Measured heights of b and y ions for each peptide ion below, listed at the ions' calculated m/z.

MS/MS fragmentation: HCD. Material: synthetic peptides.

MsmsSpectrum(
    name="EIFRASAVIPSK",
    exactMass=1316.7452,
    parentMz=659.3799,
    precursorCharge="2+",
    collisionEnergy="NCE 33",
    masses=[147.113, 234.145, 243.134, 331.198, 388.208, 437.743, 444.282, 546.303, 594.859, 617.341, 701.419, 704.373, 775.410, 874.478, 987.562, 1075.626, 1171.647],
    heights=[21, 32, 1, 100, 1, 1, 6, 3, 1, 1, 1, 1, 23, 80, 95, 1, 4],
    ion=["y1", "y2", "b2", "y3", "b7(2+)", "b8(2+)", "y4", "b4", "y11(2+)", "b5", "y7", "b6", "b7", "b8", "b9", "y10", "b11"]
)

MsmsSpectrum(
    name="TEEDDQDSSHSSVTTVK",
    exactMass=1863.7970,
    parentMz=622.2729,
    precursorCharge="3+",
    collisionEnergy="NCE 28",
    masses=[147.113, 231.098, 360.140, 429.738, 448.277, 516.770, 574.283, 638.312, 695.826, 721.409, 753.339, 817.861, 882.382],
    heights=[7, 40, 4, 3, 2, 6, 9, 7, 10, 3, 31, 100, 17],
    ion=["y1", "b2", "b3", "y8(2+)", "y4", "y10(2+)", "y11(2+)", "y12(2+)", "y13(2+)", "y7", "y14(2+)", "y15(2+)", "y16(2+)"]
)

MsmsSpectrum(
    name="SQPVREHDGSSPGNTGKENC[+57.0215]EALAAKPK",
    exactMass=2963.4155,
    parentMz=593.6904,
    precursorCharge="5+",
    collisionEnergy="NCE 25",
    masses=[147.113, 216.098, 222.152, 244.166, 257.671, 313.151, 314.213, 349.732, 372.261, 414.253, 417.714, 426.534, 443.298, 445.541, 472.582, 475.228, 483.555, 494.268, 503.739, 506.264, 514.335, 517.238, 536.245, 547.255, 590.771, 595.637, 615.811, 621.958, 624.648, 627.419, 639.297, 659.972, 667.808, 672.665, 698.456, 711.008, 713.315, 724.829, 756.330, 758.893, 775.353, 780.009, 803.864, 815.914, 817.703, 827.499, 844.425, 892.952, 936.468, 1008.494, 1169.509, 1180.534],
    heights=[1, 100, 1, 20, 17, 1, 33, 13, 7, 2, 5, 1, 35, 2, 1, 7, 4, 2, 3, 2, 87, 9, 3, 6, 16, 12, 3, 1, 2, 41, 1, 8, 11, 2, 18, 2, 10, 9, 19, 3, 4, 27, 2, 2, 3, 1, 1, 5, 1, 1, 1, 1],
    ion=["y1", "b2", "y4(2+)", "y2", "y5(2+)", "b3", "y6(2+)", "y7(2+)", "y3", "y8(2+)", "b7(2+)", "b12(3+)", "y4", "b13(3+)", "y13(3+)", "b8(2+)", "b14(3+)", "y9(2+)", "b9(2+)", "y14(3+)", "y5", "b15(3+)", "b16(3+)", "b10(2+)", "b11(2+)", "y17(3+)", "y11(2+)", "b18(3+)", "y18(3+)", "y6", "b12(2+)", "b19(3+)", "b13(2+)", "y20(3+)", "y7", "y21(3+)", "b20(3+)", "b14(2+)", "b21(3+)", "y14(2+)", "b15(2+)", "b22(3+)", "b16(2+)", "y15(2+)", "b23(3+)", "y8", "y16(2+)", "y17(2+)", "y18(2+)", "y20(2+)", "b22(2+)", "b11"]
)

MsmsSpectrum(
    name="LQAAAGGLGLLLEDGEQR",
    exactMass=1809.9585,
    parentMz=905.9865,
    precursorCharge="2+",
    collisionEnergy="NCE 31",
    masses=[175.119, 242.150, 303.178, 313.187, 384.224, 432.220, 455.261, 489.242, 512.283, 569.304, 604.269, 682.388, 733.311, 739.410, 846.395, 959.479, 1072.563, 1129.585, 1242.669, 1299.690, 1356.712, 1427.749, 1498.786, 1569.823],
    heights=[11, 86, 19, 68, 30, 3, 8, 61, 7, 11, 24, 9, 32, 6, 49, 53, 20, 100, 23, 36, 96, 59, 31, 42],
    ion=["y1", "b2", "y2", "b3", "b4", "y3", "b5", "y4", "b6", "b7", "y5", "b8", "y6", "b9", "y7", "y8", "y9", "y10", "y11", "y12", "y13", "y14", "y15", "y16"]
)

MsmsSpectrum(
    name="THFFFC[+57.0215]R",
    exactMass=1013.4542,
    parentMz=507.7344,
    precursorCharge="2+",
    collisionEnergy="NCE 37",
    masses=[175.119, 239.114, 335.150, 386.182, 457.211, 482.218, 533.251, 629.286, 776.355, 913.414],
    heights=[16, 68, 5, 12, 12, 12, 1, 48, 100, 1],
    ion=["y1", "b2", "y2", "b3", "y6(2+)", "y3", "b4", "y4", "y5", "y6"]
)

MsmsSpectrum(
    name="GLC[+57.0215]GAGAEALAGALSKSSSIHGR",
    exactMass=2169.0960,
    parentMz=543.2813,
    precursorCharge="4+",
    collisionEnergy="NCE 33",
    masses=[171.113, 175.119, 185.103, 232.140, 331.143, 357.868, 369.199, 381.547, 388.165, 400.555, 424.234, 436.241, 459.202, 461.928, 479.757, 482.283, 485.607, 516.224, 536.299, 552.301, 571.308, 571.817, 587.261, 600.328, 613.994, 635.847, 656.347, 667.337, 692.389, 716.303, 727.907, 743.379, 787.340, 792.429, 827.947, 856.458, 871.474, 891.977, 900.424, 920.487, 958.506, 1071.591, 1142.628, 1199.649, 1270.686],
    heights=[15, 4, 3, 8, 11, 2, 12, 2, 2, 6, 12, 7, 4, 4, 16, 2, 2, 1, 16, 2, 6, 9, 2, 93, 2, 100, 11, 10, 42, 9, 36, 28, 11, 30, 8, 27, 9, 8, 2, 6, 14, 4, 2, 5, 3],
    ion=["b2", "y1", "y3(2+)", "y2", "b3", "y10(3+)", "y3", "y11(3+)", "b4", "y12(3+)", "y13(3+)", "y8(2+)", "b5", "y14(3+)", "y9(2+)", "y4", "y15(3+)", "b6", "y10(2+)", "y17(3+)", "y18(3+)", "y11(2+)", "b7", "y12(2+)", "y20(3+)", "y13(2+)", "y6", "y21(3+)", "y14(2+)", "b8", "y15(2+)", "y7", "b9", "y16(2+)", "y17(2+)", "y18(2+)", "y8", "y19(2+)", "b10", "y20(2+)", "y9", "y10", "y11", "y12", "y13"]
)

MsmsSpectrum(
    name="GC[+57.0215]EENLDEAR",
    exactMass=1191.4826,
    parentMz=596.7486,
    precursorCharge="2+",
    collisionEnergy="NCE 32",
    masses=[175.119, 218.059, 246.156, 347.102, 375.199, 476.145, 490.226, 568.238, 603.310, 703.272, 717.353, 846.395, 975.438],
    heights=[13, 51, 29, 12, 29, 4, 49, 2, 27, 2, 61, 60, 100],
    ion=["y1", "b2", "y2", "b3", "y3", "b4", "y4", "y9(2+)", "y5", "b6", "y6", "y7", "y8"]
)

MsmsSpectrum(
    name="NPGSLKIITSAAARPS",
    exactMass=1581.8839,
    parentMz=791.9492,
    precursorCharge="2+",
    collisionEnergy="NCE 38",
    masses=[203.103, 212.103, 269.124, 356.156, 359.204, 430.241, 469.241, 501.278, 557.833, 572.315, 597.336, 659.347, 710.420, 734.928, 760.395, 873.479, 986.563, 1114.658, 1227.742, 1314.774, 1371.795],
    heights=[22, 32, 9, 22, 3, 3, 6, 8, 5, 11, 7, 23, 6, 21, 64, 99, 100, 50, 18, 10, 13],
    ion=["y2", "b2", "b3", "b4", "y3", "y4", "b5", "y5", "y11(2+)", "y6", "b6", "y7", "b7", "y15(2+)", "y8", "y9", "y10", "y11", "y12", "y13", "y14"]
)